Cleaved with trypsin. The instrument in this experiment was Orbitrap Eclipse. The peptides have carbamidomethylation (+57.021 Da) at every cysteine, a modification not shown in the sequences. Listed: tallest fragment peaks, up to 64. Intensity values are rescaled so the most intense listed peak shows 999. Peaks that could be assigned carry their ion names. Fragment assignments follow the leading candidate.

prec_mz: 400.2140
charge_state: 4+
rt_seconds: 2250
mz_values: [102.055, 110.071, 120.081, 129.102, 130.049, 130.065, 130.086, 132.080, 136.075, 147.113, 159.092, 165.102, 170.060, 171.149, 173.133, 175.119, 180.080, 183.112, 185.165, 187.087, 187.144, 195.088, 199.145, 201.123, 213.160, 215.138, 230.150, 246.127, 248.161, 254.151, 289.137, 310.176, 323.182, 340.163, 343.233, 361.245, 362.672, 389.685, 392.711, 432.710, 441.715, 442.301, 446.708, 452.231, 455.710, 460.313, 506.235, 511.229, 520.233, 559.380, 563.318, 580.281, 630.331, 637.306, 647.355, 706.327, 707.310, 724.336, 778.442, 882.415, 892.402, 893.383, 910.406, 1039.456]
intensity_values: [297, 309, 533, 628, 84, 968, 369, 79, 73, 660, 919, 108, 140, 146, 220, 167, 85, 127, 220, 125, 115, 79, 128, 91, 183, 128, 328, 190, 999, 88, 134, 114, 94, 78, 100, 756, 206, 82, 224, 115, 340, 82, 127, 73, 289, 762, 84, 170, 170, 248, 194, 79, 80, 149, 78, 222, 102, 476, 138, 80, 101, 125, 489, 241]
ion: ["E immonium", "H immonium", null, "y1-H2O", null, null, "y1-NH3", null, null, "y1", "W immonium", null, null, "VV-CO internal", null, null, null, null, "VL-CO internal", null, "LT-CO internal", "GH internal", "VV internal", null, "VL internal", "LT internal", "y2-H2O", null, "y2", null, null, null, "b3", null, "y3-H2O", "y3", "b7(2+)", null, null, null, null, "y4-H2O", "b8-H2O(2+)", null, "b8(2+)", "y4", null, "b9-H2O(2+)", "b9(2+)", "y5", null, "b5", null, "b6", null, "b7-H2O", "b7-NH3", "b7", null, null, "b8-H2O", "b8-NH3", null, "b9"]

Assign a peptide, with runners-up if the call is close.
KGHEQGSWEVVLTK (prob. 99%)

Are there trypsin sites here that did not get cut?
Yes: after K1 (1 in all).

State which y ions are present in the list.
y1, y2, y3, y4 and y5.

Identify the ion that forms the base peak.
mz=248.161; ion=y2; description=the last 2 residues (TK), charge 1+

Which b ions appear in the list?
b3, b5, b6, b7, b8 and b9.